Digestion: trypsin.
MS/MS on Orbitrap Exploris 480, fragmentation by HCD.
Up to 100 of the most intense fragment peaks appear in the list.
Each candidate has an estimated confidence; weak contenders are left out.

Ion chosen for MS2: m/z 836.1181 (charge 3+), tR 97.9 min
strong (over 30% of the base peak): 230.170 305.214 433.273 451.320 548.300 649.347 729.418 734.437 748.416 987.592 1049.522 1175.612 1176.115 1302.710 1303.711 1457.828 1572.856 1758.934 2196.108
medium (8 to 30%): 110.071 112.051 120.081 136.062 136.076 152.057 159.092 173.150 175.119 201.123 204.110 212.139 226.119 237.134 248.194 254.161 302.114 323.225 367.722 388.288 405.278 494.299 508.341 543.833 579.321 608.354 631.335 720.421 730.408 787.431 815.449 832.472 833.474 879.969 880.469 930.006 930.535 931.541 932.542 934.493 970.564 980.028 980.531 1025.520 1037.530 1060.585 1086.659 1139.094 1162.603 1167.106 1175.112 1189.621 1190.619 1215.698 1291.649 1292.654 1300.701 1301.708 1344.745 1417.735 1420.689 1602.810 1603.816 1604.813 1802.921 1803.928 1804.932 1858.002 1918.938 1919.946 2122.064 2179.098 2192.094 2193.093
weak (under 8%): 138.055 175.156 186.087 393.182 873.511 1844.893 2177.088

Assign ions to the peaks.
451.320,y1 +K(+304.21)
508.341,y2 +G
734.437,y4 +PE
367.722,y4++
987.592,y6 +PR
494.299,y6++
1086.659,y7 +V
543.833,y7++
1215.698,y8 +E
608.354,y8++
1344.745,y9 +E
1457.828,y10 +I
729.418,y10++
1572.856,y11 +D
1758.934,y12 +W
879.969,y12++
1858.002,y13 +V
980.028,y14++ +T
433.273,b1 +(+304.21)-Q
548.300,b2 +D
649.347,b3 +T
748.416,b4 +V
934.493,b5 +W
1049.522,b6 +D
1162.603,b7 +I
1291.649,b8 +E
1420.689,b9 +E
873.511,y5-NH3
970.564,y6-NH3
631.335,b3-H2O
730.408,b4-H2O
405.278,a1
720.421,a4
201.123,internal TV
254.161,internal PR
302.114,internal WD
159.092,imm W
305.214,cleaved tag
880.469,y12++ isotope
980.531,y14++ isotope
1292.654,b8 isotope

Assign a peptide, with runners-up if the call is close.
(+304.21)-QDTVWDIEEVPRPEGK(+304.21) (prob. 99%)

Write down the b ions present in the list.
b1, b2, b3, b4, b5, b6, b7, b8 and b9.

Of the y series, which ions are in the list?
y1, y2, y4, y6, y7, y8, y9, y10, y11, y12, y13 and y14.

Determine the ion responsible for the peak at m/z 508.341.
m/z: 508.341 | Ion: y2 | Description: the last 2 residues (GK), charge 1+